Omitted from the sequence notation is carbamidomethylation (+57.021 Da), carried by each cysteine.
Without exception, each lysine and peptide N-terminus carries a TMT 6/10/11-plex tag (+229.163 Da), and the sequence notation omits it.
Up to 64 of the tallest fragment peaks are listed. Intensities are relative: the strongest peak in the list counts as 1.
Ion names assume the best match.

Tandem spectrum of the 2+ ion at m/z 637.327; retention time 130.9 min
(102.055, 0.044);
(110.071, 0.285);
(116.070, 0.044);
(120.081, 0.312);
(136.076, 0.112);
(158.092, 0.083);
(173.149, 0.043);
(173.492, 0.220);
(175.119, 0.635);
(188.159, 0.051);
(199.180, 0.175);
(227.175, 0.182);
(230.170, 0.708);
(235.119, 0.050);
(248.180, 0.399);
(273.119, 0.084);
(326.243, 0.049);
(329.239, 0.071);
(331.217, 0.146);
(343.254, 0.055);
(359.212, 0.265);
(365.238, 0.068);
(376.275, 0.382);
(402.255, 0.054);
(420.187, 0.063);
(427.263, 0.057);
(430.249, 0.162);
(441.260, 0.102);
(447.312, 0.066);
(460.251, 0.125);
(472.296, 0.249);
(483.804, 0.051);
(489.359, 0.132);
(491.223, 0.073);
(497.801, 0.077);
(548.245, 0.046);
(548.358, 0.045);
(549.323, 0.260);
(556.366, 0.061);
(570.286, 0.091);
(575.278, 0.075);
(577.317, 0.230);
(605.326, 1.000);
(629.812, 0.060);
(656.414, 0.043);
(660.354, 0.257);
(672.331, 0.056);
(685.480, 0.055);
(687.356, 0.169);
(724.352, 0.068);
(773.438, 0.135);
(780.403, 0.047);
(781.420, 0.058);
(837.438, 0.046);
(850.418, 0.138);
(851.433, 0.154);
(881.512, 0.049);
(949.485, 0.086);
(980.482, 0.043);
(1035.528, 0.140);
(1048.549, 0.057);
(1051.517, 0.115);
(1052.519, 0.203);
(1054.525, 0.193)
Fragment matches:
- imm E, 102.055
- imm F, 120.081
- y1-NH3, 158.092
- y1, 175.119
- whole tag, 230.170
- y2-NH3, 273.119
- a1, 331.217
- b1, 359.212
- a2, 402.255
- y3-NH3, 420.187
- b2, 430.249
- a3, 549.323
- b3, 577.317
- precursor-CH4SO++, 605.326
- b4-CH4SO, 660.354
- b4, 724.352
- b5-CH4SO, 773.438
- y6-CH4SO, 780.403
- b5, 837.438
- b7-CH4SO, 1035.528
Proposed sequence: EAFM[+15.9949]LFDR
Conf.: confident
Calculated monoisotopic mass: 1272.6375 Da; Intensity explained: 49%; Bond coverage: 6 of 7; Residues the ladder does not order: F6-D7

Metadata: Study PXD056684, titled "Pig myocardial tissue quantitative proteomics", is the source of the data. Sample organism: Sus scrofa domesticus. Sample details: strain: Large White; material: myocardial tissue. Cleaved with trypsin. Spectra were acquired by HCD fragmentation; the instrument was Orbitrap Fusion.